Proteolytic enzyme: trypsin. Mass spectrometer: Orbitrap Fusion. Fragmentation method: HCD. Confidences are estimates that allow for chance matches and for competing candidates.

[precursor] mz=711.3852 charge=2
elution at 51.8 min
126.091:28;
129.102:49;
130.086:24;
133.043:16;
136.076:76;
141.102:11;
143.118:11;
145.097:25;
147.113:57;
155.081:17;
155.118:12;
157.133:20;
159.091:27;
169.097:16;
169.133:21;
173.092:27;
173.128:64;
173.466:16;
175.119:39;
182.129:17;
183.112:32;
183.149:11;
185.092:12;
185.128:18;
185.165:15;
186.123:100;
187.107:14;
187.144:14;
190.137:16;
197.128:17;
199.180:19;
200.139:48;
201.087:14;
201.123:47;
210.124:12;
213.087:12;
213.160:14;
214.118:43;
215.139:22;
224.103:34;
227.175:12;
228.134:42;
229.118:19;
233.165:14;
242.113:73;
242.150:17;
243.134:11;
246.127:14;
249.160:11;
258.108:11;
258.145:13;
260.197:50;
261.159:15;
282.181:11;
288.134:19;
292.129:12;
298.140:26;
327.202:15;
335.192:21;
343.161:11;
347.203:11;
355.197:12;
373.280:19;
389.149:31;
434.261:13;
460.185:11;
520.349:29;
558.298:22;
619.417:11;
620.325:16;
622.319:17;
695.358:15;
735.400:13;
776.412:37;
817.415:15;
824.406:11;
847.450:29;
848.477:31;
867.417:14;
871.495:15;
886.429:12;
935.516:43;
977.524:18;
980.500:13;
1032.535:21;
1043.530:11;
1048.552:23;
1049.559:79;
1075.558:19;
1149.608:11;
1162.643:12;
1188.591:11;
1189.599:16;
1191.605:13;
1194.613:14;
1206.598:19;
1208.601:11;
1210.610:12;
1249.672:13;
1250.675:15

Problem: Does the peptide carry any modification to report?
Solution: Modifications to report: none.

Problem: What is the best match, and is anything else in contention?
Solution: ATSLNSNDVFILK - 99%

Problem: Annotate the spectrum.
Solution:
* 129.102 = y1-H2O
* 130.086 = y1-NH3
* 145.097 = a2
* 147.113 = y1
* 155.081 = b2-H2O
* 173.092 = b2
* 242.113 = b3-H2O
* 260.197 = y2
* 355.197 = b4-H2O
* 373.280 = y3
* 520.349 = y4
* 619.417 = y5
* 935.516 = y8
* 1032.535 = y9-NH3
* 1049.559 = y9
* 1162.643 = y10
* 1249.672 = y11
* 1250.675 = y11 iso1

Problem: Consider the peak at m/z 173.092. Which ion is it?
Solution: The ion b2 gives the peak at m/z 173.092; it corresponds to the first 2 residues (AT), charge 1+.

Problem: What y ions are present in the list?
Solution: y1, y2, y3, y4, y5, y8, y9, y10 and y11.